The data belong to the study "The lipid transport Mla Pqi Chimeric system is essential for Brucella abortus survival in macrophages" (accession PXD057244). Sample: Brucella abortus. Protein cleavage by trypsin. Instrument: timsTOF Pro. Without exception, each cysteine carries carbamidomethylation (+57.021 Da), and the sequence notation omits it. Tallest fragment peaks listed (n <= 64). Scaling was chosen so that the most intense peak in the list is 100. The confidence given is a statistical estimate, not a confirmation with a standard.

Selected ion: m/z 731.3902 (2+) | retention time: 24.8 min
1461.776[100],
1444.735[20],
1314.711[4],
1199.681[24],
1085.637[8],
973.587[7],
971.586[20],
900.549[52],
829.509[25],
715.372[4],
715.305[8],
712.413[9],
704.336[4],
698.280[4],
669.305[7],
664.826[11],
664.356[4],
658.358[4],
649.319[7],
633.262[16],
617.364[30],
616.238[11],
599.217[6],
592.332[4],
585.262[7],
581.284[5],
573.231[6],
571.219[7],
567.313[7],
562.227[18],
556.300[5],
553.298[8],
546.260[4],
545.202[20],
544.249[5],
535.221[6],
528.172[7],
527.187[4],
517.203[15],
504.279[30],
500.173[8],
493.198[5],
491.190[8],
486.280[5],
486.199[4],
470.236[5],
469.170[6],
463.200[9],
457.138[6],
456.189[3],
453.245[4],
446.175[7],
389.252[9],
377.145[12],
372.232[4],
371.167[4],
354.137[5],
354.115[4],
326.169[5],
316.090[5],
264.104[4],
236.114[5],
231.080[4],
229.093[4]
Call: FDNNAAVLIDNKK - 0.99
Mods: none | Calculated monoisotopic mass: 1460.7623 Da | Mass error: +2.4 ppm | Bonds covered: 9 of 12 | Protein match: Large ribosomal subunit protein uL14 (rplN, Q57CR8) | Measured neutral mass: 1460.766 Da
Assignments:
1461.776[100] prec,
1444.735[20] ?,
1314.711[4] y12,
1199.681[24] y11,
1085.637[8] y10,
973.587[7] ?,
971.586[20] y9,
900.549[52] y8,
829.509[25] y7,
715.372[4] ?,
715.305[8] b7-NH3,
712.413[9] ?,
704.336[4] ?,
698.280[4] ?,
669.305[7] ?,
664.826[11] ?,
664.356[4] ?,
658.358[4] ?,
649.319[7] b12-H2O²⁺,
633.262[16] b6,
617.364[30] y5,
616.238[11] b6-NH3,
599.217[6] ?,
592.332[4] ?,
585.262[7] ?,
581.284[5] ?,
573.231[6] ?,
571.219[7] ?,
567.313[7] ?,
562.227[18] b5,
556.300[5] ?,
553.298[8] ?,
546.260[4] ?,
545.202[20] b5-NH3,
544.249[5] ?,
535.221[6] ?,
528.172[7] ?,
527.187[4] ?,
517.203[15] ?,
504.279[30] y4,
500.173[8] ?,
493.198[5] ?,
491.190[8] b4,
486.280[5] ?,
486.199[4] ?,
470.236[5] ?,
469.170[6] ?,
463.200[9] ?,
457.138[6] ?,
456.189[3] ?,
453.245[4] ?,
446.175[7] ?,
389.252[9] y3,
377.145[12] b3,
372.232[4] ?,
371.167[4] internal NNAA,
354.137[5] ?,
354.115[4] ?,
326.169[5] ?,
316.090[5] ?,
264.104[4] ?,
236.114[5] ?,
231.080[4] ?,
229.093[4] internal NN